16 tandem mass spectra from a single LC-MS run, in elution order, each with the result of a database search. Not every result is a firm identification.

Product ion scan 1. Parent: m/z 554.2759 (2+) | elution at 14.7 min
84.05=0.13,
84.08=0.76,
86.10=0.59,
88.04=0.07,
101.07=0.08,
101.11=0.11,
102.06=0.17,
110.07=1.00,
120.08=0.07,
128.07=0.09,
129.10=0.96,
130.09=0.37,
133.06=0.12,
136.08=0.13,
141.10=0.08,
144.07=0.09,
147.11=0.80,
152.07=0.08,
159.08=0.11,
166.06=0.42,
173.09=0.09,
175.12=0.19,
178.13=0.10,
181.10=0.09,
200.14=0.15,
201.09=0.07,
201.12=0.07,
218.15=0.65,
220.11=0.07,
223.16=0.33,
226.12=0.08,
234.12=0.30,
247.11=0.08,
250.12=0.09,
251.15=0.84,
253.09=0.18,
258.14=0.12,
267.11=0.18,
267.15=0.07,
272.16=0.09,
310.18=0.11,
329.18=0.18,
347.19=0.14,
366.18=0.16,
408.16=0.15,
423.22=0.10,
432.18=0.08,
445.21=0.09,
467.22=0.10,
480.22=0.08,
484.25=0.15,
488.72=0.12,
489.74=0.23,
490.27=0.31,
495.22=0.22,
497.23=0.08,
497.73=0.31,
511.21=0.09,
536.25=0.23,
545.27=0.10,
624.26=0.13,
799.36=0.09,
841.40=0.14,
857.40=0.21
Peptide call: unidentified

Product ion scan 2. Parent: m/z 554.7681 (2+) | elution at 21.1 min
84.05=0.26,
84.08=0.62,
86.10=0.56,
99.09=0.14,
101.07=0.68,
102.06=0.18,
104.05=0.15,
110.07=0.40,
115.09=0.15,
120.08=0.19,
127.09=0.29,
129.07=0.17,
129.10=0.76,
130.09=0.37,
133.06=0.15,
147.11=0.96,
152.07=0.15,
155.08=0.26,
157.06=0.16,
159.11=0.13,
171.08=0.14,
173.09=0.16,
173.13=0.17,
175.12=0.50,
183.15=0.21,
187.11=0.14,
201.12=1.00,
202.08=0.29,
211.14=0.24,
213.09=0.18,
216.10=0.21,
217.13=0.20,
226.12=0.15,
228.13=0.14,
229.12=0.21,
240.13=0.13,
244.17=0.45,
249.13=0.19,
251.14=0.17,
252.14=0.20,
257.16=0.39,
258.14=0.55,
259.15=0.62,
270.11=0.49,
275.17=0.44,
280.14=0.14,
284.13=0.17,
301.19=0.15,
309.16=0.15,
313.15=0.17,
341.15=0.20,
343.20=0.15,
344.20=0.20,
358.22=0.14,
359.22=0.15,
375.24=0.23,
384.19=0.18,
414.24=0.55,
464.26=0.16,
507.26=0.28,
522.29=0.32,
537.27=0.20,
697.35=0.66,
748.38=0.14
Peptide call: GPDAAPGEP(ox)GPK
Confidence in the match: 75%
Peak assignments:
147.11 y1
244.17 y2
414.24 y4
697.35 y7
155.08 b2
270.11 b3
341.15 b4
129.10 y1-H2O
130.09 y1-NH3
127.09 a2
313.15 a4
226.12 int(APG)
240.13 int(AAP)
284.13 int(PDA)
84.05 immonium E-H2O
84.08 immonium K-NH3
102.06 immonium E

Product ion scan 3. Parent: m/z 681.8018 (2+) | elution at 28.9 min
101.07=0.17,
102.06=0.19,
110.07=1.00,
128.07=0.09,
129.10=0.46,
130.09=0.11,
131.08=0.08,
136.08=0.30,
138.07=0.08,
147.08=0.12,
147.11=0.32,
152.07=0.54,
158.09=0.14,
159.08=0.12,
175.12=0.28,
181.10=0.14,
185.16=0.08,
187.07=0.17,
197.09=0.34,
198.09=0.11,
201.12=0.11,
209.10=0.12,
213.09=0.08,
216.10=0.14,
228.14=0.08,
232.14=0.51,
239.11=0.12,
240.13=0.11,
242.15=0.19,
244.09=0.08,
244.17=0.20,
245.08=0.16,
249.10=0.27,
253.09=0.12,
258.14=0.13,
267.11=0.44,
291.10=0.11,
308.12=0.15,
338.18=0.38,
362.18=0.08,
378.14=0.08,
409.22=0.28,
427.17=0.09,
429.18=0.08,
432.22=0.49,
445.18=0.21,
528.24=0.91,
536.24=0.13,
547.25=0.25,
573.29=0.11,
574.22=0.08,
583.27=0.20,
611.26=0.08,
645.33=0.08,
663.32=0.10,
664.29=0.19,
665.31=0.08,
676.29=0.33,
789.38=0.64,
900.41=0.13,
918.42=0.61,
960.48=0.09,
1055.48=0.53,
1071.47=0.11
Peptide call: no confident match

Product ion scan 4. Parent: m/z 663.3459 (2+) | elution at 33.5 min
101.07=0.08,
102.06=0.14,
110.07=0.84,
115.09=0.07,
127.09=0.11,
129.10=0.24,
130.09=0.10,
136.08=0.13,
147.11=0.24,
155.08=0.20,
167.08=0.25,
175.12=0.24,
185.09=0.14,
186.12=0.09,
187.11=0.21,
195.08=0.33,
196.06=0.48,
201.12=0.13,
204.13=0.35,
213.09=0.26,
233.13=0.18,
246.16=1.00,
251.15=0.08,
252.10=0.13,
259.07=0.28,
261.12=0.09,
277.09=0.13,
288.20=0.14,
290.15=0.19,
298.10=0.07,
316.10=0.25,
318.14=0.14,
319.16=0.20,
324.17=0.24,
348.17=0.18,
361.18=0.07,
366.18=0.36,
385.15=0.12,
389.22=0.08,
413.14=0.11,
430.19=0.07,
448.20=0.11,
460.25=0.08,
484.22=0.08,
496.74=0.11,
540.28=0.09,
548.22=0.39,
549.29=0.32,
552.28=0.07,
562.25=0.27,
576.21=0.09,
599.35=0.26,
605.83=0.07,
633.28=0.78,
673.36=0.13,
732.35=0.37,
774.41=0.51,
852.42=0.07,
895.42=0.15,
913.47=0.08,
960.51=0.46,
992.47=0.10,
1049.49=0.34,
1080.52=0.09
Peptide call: DLHK(cm)TNVVDAR
Confidence in the match: 75%
Peak assignments:
175.12 y1
246.16 y2
361.18 y3
460.25 y4
673.36 y6
774.41 y7
960.51 y8
549.29 y9^2
605.83 y10^2
366.18 b3
552.28 b4
1080.52 b9
540.28 y9-H2O^2
348.17 b3-H2O
201.12 a2
110.07 immonium H

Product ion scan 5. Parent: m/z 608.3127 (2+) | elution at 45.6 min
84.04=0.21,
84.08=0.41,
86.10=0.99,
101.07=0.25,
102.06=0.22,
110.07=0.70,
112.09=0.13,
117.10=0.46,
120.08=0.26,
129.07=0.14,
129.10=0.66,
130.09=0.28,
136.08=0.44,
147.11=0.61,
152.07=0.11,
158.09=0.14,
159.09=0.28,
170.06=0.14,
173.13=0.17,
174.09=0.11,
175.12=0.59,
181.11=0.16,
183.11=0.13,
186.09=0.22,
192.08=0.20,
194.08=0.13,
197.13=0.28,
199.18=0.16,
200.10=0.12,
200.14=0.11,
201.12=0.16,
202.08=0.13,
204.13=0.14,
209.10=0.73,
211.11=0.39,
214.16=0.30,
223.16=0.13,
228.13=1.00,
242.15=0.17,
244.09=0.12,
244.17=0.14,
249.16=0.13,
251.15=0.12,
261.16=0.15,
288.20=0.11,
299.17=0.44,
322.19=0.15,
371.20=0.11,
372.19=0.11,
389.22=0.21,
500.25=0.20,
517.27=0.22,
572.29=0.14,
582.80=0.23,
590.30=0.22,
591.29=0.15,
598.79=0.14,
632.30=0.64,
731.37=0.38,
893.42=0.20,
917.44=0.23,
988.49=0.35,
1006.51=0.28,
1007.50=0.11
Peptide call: VQAWVN(deam)QQGGK
Confidence in the match: 98%
Precursor error: +5.3 ppm
Bond coverage: 9 of 10
Order not fixed by the main ion series: V1-Q2
Peak assignments:
147.11 y1
204.13 y2
261.16 y3
389.22 y4
517.27 y5
632.30 y6
731.37 y7
917.44 y8
988.49 y9
228.13 b2
299.17 b3
129.10 y1-H2O
130.09 y1-NH3
371.20 y4-H2O
372.19 y4-NH3
500.25 y5-NH3
211.11 b2-NH3
200.14 a2
84.04 immonium Q-NH3
84.08 immonium K-NH3
101.07 immonium Q
159.09 immonium W

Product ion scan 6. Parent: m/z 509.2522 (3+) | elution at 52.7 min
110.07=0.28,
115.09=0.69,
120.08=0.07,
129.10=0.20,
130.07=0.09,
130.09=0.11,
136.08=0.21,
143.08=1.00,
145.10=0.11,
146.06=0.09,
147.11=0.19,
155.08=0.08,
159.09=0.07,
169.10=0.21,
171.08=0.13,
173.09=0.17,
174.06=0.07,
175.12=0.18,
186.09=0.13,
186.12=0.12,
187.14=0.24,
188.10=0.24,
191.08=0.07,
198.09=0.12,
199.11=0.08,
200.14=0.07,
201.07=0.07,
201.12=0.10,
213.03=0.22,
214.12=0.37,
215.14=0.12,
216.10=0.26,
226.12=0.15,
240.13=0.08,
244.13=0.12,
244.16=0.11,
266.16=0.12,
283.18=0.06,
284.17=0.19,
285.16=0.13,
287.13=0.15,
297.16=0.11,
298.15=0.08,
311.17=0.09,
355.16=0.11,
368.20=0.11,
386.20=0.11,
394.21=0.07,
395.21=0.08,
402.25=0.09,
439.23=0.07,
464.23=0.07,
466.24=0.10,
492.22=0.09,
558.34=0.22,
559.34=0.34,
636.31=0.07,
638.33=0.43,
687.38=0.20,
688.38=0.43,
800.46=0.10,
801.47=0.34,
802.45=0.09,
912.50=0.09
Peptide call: AAAATANVW(diox)PEQHK
Confidence in the match: 85%
Precursor error: +1.7 ppm
Bond coverage: 7 of 13
Order not fixed by the main ion series: A6-W9, P10-Q12
Peak assignments:
147.11 y1
284.17 y2
638.33 y5
143.08 b2
214.12 b3
285.16 b4
386.20 b5
129.10 y1-H2O
130.09 y1-NH3
266.16 y2-H2O
395.21 y3-NH3
368.20 b5-H2O
439.23 b6-H2O
115.09 a2
186.12 a3
226.12 int(AAT-H2O)
244.13 int(AAT)
287.13 int(TAN)
355.16 int(PEQ)
492.22 int(PEQH)
110.07 immonium H
159.09 immonium W

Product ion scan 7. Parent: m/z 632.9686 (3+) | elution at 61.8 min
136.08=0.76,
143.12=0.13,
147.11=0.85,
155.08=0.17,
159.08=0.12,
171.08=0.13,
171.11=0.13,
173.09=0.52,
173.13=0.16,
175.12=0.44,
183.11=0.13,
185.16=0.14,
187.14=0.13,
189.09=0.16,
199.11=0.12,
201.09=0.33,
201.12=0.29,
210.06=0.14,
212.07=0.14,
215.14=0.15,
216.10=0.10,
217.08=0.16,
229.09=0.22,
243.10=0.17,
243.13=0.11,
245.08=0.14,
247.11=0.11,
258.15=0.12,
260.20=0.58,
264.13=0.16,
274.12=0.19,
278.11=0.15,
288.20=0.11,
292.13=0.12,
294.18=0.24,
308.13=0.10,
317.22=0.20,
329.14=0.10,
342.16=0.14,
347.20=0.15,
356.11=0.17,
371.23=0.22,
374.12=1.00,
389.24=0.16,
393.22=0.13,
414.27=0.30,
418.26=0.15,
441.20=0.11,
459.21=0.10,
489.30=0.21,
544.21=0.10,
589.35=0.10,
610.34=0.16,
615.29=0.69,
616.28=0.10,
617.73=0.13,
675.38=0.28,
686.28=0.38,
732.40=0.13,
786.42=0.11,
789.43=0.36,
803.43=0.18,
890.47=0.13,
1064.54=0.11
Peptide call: HYDQAAFSSTGGNTIATR
Confidence in the match: 99%
Precursor error: +4.1 ppm
Bond coverage: 10 of 17
Peptide ends: one end was not made by the enzyme
Order not fixed by the main ion series: H1-Q4, N13-I15, A16-T17
Peak assignments:
175.12 y1
347.20 y3
675.38 y6
732.40 y7
789.43 y8
890.47 y9
1064.54 y11
544.21 b4
308.13 b5^2
686.28 b6
216.10 int(TGG)
229.09 int(GGN)
136.08 immonium Y

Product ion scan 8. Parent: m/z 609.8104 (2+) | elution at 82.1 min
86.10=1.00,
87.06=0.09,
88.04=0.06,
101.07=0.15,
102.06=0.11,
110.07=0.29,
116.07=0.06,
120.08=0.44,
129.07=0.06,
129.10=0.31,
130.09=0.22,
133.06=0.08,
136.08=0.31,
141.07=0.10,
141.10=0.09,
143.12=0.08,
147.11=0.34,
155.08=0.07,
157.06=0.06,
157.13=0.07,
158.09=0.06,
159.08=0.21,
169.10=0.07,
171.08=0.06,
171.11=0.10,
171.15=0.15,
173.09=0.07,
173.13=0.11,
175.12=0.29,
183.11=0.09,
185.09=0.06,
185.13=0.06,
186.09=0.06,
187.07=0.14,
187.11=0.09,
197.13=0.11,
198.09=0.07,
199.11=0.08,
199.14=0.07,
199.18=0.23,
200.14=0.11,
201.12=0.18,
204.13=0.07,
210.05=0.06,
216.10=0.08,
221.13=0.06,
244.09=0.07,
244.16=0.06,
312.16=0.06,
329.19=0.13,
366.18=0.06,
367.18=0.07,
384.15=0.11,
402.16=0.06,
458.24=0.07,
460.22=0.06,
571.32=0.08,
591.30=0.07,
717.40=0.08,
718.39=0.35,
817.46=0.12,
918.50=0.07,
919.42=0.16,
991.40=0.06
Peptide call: GENTVFLQ(deam)GPR
Confidence in the match: 99%
Precursor error: +1.8 ppm
Bond coverage: 8 of 10
Order not fixed by the main ion series: G1-E2, G9-P10
Peak assignments:
175.12 y1
329.19 y3
458.24 y4
571.32 y5
718.39 y6
817.46 y7
918.50 y8
187.07 b2
402.16 b4
158.09 y1-NH3
312.16 y3-NH3
384.15 b4-H2O
159.08 a2
86.10 immonium L/I
87.06 immonium N
102.06 immonium E
120.08 immonium F

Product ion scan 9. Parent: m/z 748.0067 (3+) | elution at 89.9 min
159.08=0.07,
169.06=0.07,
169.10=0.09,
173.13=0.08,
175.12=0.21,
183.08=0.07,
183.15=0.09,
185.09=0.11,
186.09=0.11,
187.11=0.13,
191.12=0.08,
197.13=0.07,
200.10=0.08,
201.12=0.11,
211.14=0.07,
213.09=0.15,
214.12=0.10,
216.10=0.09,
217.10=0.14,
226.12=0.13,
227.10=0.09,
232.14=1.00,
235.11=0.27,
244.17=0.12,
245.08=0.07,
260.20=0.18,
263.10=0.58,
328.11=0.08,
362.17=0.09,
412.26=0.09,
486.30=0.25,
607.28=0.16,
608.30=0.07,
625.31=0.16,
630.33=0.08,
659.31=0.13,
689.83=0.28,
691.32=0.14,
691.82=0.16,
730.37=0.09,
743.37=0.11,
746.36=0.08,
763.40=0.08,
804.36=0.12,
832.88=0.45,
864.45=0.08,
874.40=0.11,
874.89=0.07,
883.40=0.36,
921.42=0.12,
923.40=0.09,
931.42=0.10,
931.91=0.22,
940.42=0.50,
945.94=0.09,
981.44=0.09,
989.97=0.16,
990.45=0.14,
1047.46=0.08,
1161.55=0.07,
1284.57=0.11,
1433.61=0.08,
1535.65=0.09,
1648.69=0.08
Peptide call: FDVNTGNDEATWQRPYDGR at M+1
Confidence in the match: 99%
Bond coverage: 11 of 18
Order not fixed by the main ion series: N7-D8, A10-R14, P15-D17
Peak assignments:
175.12 y1
232.14 y2
607.28 y5
625.31 y10^2
689.83 y11^2
804.36 y13^2
832.88 y14^2
883.40 y15^2
940.42 y16^2
989.97 y17^2
1047.46 y18^2
263.10 b2
362.17 b3
746.36 y6-NH3
1161.55 y9-NH3
874.89 y15-NH3^2
931.42 y16-H2O^2
931.91 y16-NH3^2
981.44 y17-NH3^2
235.11 a2
159.08 int(TG)
214.12 int(VN)
216.10 int(NT)
245.08 int(DE)

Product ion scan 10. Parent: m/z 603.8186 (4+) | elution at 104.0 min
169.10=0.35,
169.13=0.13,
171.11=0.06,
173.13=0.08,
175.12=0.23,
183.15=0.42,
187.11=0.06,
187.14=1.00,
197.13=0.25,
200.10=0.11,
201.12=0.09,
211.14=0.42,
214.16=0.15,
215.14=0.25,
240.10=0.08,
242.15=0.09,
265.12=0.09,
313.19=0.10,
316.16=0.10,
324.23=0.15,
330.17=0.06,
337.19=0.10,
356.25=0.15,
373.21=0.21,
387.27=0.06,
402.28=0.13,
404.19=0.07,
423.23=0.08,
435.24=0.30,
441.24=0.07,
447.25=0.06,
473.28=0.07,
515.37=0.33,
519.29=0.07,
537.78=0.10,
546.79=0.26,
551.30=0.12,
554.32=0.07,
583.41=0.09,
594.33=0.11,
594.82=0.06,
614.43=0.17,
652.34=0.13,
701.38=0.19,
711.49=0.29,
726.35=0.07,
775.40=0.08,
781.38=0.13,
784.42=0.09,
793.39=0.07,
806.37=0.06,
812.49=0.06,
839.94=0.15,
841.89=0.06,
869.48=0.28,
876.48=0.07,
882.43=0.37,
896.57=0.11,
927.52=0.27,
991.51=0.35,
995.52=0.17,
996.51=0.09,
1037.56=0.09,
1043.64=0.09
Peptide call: QLAQQFQEEEHFNAPVIVRK at M+1
Confidence in the match: 99%
Bond coverage: 10 of 19
Order not fixed by the main ion series: Q1-L2, Q5-Q7, E8-H11, N13-A14, V18-K20
Peak assignments:
402.28 y3
515.37 y4
614.43 y5
711.49 y6
356.25 y6^2
896.57 y8
1043.64 y9
784.42 y13^2
242.15 b2
313.19 b3
441.24 b4
775.40 y13-H2O^2
839.94 y14-NH3^2
423.23 b4-H2O
551.30 b5-H2O
806.37 b13-H2O^2
841.89 b14-H2O^2
214.16 a2
404.19 int(QQF)

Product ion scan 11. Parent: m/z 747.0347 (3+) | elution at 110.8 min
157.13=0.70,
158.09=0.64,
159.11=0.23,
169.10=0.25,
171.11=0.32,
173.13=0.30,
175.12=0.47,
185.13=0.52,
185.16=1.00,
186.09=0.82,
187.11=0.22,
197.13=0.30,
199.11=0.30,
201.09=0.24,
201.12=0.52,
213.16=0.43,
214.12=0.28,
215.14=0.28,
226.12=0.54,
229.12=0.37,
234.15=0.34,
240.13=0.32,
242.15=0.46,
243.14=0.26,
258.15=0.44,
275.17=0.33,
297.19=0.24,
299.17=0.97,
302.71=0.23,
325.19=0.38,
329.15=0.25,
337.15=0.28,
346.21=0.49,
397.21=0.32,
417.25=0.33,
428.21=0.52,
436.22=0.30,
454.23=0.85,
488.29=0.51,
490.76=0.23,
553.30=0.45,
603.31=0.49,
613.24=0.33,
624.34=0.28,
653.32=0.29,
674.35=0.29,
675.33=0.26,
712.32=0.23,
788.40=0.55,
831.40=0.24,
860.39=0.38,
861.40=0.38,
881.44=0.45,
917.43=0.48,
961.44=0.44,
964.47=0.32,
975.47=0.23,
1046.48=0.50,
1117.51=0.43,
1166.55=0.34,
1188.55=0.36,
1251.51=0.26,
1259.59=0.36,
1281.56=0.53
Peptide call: NALEPGAVEVAAAEENADAAAQK
Confidence in the match: 99%
Precursor error: +2.6 ppm
Bond coverage: 17 of 22
Peptide ends: one end was not made by the enzyme
Order not fixed by the main ion series: N1-A2, P5-A7, V8-E9, Q22-K23
Peak assignments:
275.17 y2
346.21 y3
417.25 y4
488.29 y5
603.31 y6
674.35 y7
788.40 y8
917.43 y9
1046.48 y10
1117.51 y11
1188.55 y12
1259.59 y13
186.09 b2
299.17 b3
428.21 b4
653.32 b7
881.44 b9
258.15 y2-NH3
158.09 a2
214.12 int(AAA)
226.12 int(PGA)
242.15 int(VAA)
325.19 int(PGAV)
329.15 int(ADAA)
454.23 int(PGAVE)
553.30 int(PGAVEV)

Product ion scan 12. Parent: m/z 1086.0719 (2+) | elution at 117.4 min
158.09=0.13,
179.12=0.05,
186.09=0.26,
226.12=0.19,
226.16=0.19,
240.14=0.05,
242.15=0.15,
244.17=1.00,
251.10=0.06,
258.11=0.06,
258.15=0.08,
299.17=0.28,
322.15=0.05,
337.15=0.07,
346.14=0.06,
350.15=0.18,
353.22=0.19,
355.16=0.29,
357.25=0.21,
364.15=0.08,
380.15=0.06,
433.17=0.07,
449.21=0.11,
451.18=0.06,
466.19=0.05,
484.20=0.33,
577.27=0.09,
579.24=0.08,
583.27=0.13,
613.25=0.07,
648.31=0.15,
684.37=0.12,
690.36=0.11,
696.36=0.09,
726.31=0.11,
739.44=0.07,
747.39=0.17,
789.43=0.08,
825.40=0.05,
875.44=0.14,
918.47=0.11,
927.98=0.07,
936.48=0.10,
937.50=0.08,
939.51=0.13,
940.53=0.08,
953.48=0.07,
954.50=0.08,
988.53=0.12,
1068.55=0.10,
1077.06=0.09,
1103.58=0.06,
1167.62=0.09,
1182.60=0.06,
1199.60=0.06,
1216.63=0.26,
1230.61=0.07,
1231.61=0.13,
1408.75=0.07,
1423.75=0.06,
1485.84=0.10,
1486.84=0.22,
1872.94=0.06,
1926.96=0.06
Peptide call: no reliable match

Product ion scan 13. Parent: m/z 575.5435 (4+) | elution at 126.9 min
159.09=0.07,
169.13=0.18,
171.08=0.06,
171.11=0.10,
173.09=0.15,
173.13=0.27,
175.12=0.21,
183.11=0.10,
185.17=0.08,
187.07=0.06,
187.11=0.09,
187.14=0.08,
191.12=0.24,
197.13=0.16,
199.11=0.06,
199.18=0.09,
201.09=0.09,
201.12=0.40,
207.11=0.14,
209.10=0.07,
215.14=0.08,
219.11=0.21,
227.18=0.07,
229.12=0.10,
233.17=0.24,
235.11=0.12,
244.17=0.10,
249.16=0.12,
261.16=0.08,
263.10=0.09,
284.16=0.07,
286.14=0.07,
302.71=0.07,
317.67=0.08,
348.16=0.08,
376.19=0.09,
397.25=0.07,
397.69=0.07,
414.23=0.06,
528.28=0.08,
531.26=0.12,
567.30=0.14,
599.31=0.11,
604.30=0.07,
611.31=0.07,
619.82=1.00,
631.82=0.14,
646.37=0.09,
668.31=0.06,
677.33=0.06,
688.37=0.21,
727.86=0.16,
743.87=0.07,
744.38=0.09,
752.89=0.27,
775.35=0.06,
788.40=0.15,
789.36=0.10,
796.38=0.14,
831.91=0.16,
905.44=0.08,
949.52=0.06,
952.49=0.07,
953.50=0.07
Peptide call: LFDLFAHTDPHRSDAFPGVR at M+1
Confidence in the match: 99%
Bond coverage: 10 of 19
Order not fixed by the main ion series: L1-F2, P10-D14, A15-V19
Peak assignments:
175.12 y1
646.37 y6
619.82 y11^2
677.33 y12^2
727.86 y13^2
796.38 y14^2
531.26 y14^3
831.91 y15^2
905.44 y16^2
261.16 b2
376.19 b3
611.31 y11-NH3^2
233.17 a2

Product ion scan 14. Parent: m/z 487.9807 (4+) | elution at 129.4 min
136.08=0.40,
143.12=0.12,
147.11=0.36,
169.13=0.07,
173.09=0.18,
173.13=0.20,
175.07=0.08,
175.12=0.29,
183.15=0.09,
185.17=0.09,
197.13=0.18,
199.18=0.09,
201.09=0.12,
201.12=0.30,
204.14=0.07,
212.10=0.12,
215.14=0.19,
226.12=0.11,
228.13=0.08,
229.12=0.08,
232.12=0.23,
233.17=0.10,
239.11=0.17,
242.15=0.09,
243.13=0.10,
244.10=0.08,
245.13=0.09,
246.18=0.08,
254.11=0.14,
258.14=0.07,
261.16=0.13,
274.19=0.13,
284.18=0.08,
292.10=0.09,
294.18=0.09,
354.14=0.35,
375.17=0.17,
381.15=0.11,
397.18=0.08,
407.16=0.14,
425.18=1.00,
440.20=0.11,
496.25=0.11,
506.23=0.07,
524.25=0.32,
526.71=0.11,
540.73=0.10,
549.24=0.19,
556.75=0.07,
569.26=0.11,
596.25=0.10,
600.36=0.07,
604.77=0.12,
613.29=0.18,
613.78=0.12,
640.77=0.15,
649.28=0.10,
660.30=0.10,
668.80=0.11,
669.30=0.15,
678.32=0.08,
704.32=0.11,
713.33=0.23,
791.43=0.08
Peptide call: HTDAVAELTDQLDQLNK with a calcium ion in place of two protons (+37.947 Da); the site is not settled
Confidence in the match: 90%
Peak assignments:
147.11 y1
261.16 y2
556.75 y9^2
613.29 y10^2
713.33 y12^2
239.11 b2
354.14 b3
425.18 b4
524.25 b5
440.20 y7-NH3^2
604.77 y10-NH3^2
668.80 y11-H2O^2
669.30 y11-NH3^2
704.32 y12-H2O^2
407.16 b4-H2O
397.18 a4
496.25 a5
242.15 int(AVA)

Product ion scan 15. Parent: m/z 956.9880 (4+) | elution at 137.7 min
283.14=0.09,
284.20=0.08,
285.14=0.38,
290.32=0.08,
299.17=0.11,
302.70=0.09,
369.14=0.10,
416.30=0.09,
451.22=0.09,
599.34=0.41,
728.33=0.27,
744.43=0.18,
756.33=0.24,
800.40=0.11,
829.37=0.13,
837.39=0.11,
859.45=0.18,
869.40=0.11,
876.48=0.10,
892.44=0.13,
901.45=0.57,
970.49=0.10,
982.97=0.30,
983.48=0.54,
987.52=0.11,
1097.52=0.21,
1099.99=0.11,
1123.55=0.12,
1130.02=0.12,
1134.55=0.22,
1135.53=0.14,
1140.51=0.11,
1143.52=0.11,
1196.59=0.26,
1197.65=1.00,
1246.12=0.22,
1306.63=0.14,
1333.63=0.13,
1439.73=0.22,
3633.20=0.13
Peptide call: HFADDAVLVEVHPSVGGAYFSSVNQPLQDQAEIRK at M+1
Confidence in the match: 90%
Bond coverage: 13 of 34
Order not fixed by the main ion series: H1-F2, A3-V7, V9-E10, P13-A18, F20-Q25, P26-L27, Q30-E32, I33-K35
Peak assignments:
416.30 y3
744.43 y6
859.45 y7
987.52 y8
1197.65 y10
599.34 y10^2
1246.12 y23^2
285.14 b2
756.33 b7
869.40 b8
1097.52 b10
1196.59 b11
1333.63 b12
901.45 b18^2
982.97 b19^2
970.49 y8-NH3
892.44 b18-H2O^2
1134.55 b22-H2O^2
728.33 a7
983.48 b19^2+i

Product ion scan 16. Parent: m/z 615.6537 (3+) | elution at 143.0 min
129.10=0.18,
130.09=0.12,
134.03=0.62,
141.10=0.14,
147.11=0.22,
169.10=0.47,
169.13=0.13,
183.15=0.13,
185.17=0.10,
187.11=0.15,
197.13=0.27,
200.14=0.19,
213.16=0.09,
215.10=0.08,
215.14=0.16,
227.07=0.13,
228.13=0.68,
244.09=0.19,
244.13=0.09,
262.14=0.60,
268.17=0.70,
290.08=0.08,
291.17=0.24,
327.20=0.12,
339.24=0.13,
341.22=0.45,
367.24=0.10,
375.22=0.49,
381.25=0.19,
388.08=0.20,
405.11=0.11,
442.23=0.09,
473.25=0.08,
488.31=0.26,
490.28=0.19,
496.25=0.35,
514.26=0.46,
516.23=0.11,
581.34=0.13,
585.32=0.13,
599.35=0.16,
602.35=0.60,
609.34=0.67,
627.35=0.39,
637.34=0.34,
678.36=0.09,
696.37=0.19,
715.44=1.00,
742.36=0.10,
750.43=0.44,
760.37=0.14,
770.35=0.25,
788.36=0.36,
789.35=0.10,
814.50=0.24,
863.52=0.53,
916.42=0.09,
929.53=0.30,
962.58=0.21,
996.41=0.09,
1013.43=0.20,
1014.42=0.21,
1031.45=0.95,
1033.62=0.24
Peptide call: ELRDIC(cam)Q(deam)DVLNLLDK
Confidence in the match: 99%
Precursor error: +2.3 ppm
Bond coverage: 10 of 14
Order not fixed by the main ion series: E1-D4, C6-Q7
Peak assignments:
147.11 y1
262.14 y2
375.22 y3
488.31 y4
602.35 y5
715.44 y6
814.50 y7
929.53 y8
514.26 b4
627.35 b5
916.42 b7
1031.45 b8
516.23 b8^2
129.10 y1-H2O
130.09 y1-NH3
244.13 y2-H2O
585.32 y5-NH3
496.25 b4-H2O
609.34 b5-H2O
770.35 b6-NH3
1013.43 b8-H2O
1014.42 b8-NH3
215.14 a2
599.35 a5
185.17 int(VL-CO)
187.11 int(DV-CO)
200.14 int(LN-CO)
213.16 int(VL)
215.10 int(DV)
228.13 int(LN)
290.08 int(C(cam)Q(deam))
327.20 int(VLN)
341.22 int(LNL)
405.11 int(C(cam)Q(deam)D)
442.23 int(DVLN)

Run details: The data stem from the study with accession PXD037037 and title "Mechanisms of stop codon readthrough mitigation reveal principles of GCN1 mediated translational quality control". Organisms in this study: Caenorhabditis elegans and Homo sapiens. Enzyme: trypsin. Instrument: Q Exactive HF; fragmentation: HCD.